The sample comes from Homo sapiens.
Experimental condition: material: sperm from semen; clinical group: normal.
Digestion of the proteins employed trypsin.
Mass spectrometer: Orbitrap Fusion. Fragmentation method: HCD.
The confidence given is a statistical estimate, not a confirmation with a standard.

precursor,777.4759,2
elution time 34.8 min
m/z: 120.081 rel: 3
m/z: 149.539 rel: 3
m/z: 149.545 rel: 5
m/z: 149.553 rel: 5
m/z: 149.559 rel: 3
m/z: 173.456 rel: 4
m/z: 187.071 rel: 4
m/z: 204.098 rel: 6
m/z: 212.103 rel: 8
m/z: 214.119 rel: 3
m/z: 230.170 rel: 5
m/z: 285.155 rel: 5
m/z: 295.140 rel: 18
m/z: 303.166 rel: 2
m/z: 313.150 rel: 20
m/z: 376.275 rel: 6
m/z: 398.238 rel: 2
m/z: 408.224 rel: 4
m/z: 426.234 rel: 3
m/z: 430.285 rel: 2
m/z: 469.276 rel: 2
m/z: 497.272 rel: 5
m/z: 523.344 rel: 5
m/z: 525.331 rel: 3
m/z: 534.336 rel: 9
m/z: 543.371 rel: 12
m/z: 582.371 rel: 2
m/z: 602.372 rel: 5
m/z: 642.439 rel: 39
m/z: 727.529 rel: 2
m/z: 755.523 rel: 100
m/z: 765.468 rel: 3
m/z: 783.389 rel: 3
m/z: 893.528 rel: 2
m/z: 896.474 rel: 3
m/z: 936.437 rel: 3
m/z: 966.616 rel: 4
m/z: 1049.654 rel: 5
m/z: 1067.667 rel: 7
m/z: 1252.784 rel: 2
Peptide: [+229.1629]-SLLVIPNTLAVNA - 99%
Molecular formula: C68[13C]4H125N16[15N]O20
Calculated monoisotopic mass: 1552.9391 Da
Error: -1.2 ppm
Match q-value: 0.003
Organism: Homo sapiens
Neutral mass: 1552.937 Da
Residues the ladder does not order: S1-L2, P6-N7, L9-A10, N12-A13
Annotation:
* 187.071 = y2-NH3
* 204.098 = y2
* 212.103 = int. PN
* 214.119 = int. VN
* 230.170 = tag ion
* 285.155 = y3-H2O
* 295.140 = int. PNT-H2O
* 303.166 = y3
* 313.150 = int. PNT
* 398.238 = int. LAVN
* 426.234 = int. IPNT
* 430.285 = b2
* 497.272 = int. PNTLA
* 543.371 = b3
* 642.439 = b4
* 727.529 = a5
* 755.523 = b5
* 966.616 = b7
* 1049.654 = b8-H2O
* 1067.667 = b8